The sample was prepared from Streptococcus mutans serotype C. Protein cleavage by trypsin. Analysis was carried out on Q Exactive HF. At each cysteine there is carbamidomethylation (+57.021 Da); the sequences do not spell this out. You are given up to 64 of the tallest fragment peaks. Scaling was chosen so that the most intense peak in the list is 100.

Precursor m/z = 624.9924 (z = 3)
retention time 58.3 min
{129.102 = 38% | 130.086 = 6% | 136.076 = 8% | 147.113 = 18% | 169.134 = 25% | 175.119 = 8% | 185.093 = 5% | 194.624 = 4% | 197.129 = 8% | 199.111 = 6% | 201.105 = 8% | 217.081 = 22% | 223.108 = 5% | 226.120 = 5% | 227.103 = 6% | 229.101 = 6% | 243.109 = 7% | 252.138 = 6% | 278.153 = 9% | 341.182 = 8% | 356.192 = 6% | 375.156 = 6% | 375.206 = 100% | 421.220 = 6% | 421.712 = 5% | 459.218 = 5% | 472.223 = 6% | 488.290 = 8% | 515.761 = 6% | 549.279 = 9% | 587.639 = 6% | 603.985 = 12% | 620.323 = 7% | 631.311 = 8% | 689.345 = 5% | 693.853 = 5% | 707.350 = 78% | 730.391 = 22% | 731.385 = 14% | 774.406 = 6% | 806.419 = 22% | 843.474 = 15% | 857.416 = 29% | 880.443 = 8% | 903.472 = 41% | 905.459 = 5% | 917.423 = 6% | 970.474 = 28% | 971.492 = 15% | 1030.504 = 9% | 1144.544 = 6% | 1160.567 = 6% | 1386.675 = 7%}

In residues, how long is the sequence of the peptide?
16 amino acid residues.

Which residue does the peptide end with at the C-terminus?
Lysine, i.e. K.

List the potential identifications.
IPDKMKDAMLNQIPMK
How sure: 90%

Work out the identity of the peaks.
[(375.206, "y3"), (129.102, "y1-18"), (730.391, "y6"), (147.113, "y1"), (843.474, "y7"), (278.153, "y2"), (1030.504, "b9"), (341.182, "int(PDK)"), (488.290, "y4"), (880.443, "y15^2"), (472.223, "int(PDKM)"), (356.192, "int(LNQ)"), (130.086, "y1-17"), (515.761, "b9^2"), (774.406, "y13^2")]